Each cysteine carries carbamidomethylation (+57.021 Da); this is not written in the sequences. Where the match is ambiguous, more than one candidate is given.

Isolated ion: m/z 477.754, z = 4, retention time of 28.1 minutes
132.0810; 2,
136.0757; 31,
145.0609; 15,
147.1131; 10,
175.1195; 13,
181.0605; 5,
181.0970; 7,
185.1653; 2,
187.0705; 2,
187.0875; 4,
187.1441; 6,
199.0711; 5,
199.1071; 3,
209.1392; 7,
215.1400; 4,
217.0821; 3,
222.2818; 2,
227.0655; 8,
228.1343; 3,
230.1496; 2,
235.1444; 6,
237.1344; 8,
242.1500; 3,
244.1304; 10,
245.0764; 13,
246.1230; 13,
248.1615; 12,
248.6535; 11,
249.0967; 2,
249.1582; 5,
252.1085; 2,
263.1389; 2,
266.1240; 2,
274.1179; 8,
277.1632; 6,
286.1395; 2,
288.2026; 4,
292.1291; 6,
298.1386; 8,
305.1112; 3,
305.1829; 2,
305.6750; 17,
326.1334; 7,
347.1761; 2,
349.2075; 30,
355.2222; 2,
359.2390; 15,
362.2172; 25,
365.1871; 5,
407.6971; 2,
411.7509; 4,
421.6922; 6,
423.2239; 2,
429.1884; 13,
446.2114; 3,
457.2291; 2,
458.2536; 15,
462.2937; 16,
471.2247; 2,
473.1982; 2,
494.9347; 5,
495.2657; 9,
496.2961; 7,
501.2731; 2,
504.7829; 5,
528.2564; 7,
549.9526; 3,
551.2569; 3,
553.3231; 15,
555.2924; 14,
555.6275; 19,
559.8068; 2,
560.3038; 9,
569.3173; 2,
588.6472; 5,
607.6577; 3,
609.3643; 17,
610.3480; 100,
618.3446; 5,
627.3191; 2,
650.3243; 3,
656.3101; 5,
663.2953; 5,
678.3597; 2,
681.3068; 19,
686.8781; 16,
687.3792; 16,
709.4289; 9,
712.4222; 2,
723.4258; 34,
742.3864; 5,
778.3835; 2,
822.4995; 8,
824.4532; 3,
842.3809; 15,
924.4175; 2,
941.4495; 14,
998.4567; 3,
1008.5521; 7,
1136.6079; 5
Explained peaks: 136.08 is immonium Y, 145.06 is b(2)+, 175.12 is y(1)+, 187.07 is internal-EG, 209.14 is internal-HV-CO, 228.13 is internal-LGG, 235.14 is internal-VY-CO, 237.13 is internal-HV, 244.13 is b(3)+, 248.65 is y(4)++, 252.11 is internal-GGH, 263.14 is internal-VY, 266.12 is internal-QH, 277.16 is y(5)++, 286.14 is internal-VEG, 288.20 is y(2)+, 292.13 is internal-YQ, 305.68 is y(6)++, 359.24 is y(3)+, 362.22 is y(7)++, 411.75 is y(8)++, 429.19 is internal-YQH, 496.30 is y(4)+, 501.27 is y(14)+++, 504.78 is y(10)++, 528.26 is internal-VYQH, 553.32 is y(5)+, 555.63 is y(15)+++, 560.30 is y(11)-H2O++, 588.65 is y(16)+++, 607.66 is y(17)+++, 610.35 is y(6)+, 678.36 is y(13)-H2O++, 687.38 is y(13)++, 723.43 is y(7)+, 742.39 is y(14)-H2O++, 822.50 is y(8)+, 1008.55 is y(10)+
Call: SGVYQHVEGEVLGGHAIR, very likely, 90%
Matched intensity: 53%
Cleavages seen: 14 of 17
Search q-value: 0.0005
Source protein: Peptidase C1A papain C-terminal domain-containing protein (PSYICH_LOCUS7939, A0A9P0G9G2)
Taxon: Psylliodes chrysocephalus
Observed mass: 1906.987 Da
Order not shown by the fragments: H6-E8, G9-E10

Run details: Source species: Psylliodes chrysocephalus. Conditions of this sample: material: whole body, adult females (pool of 4). The enzyme used for digestion was trypsin. Measured on Q Exactive (HCD).